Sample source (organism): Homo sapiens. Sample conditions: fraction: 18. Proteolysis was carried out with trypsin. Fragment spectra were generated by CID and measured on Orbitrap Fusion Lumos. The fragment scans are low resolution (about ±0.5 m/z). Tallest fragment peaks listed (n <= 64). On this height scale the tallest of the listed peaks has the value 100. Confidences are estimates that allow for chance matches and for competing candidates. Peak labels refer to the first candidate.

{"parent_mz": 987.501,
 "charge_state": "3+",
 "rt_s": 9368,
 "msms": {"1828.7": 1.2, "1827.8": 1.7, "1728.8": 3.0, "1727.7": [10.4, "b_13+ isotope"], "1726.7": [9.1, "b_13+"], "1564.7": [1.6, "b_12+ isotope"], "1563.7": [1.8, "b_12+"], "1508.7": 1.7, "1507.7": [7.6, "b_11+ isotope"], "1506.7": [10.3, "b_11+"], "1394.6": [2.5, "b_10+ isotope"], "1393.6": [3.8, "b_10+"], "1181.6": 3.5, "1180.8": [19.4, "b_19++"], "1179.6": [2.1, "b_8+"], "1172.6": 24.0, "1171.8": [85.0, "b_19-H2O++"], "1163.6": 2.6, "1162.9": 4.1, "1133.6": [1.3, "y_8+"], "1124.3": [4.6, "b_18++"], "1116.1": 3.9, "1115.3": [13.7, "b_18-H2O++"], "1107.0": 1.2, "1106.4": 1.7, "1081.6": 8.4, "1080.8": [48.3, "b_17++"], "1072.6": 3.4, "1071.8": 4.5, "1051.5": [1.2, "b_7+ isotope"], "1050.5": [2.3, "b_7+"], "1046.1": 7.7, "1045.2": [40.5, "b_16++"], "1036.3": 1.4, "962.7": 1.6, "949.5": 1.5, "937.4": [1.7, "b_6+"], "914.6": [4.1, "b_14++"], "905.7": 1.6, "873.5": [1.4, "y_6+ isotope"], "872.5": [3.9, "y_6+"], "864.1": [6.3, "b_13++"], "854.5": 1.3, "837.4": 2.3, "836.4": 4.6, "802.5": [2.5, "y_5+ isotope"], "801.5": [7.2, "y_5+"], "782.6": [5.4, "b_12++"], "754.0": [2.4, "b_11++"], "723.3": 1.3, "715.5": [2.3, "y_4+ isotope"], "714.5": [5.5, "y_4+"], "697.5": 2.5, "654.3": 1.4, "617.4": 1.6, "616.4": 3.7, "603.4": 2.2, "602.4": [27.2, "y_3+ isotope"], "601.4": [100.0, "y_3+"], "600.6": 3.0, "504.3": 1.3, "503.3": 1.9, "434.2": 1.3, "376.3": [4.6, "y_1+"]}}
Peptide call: (+229.16)-GC(+57.02)DNNFIEDVLGYTNFASIPQK(+229.16)
Reliability: 0.99
Monoisotopic mass: 2959.4792 Da; Matched intensity: 80%; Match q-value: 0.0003; Protein's organism: Homo sapiens; Precursor neutral mass: 2959.481 Da; Order taken from the database: G1-F6, D9-V10, N15-F16, P20-Q21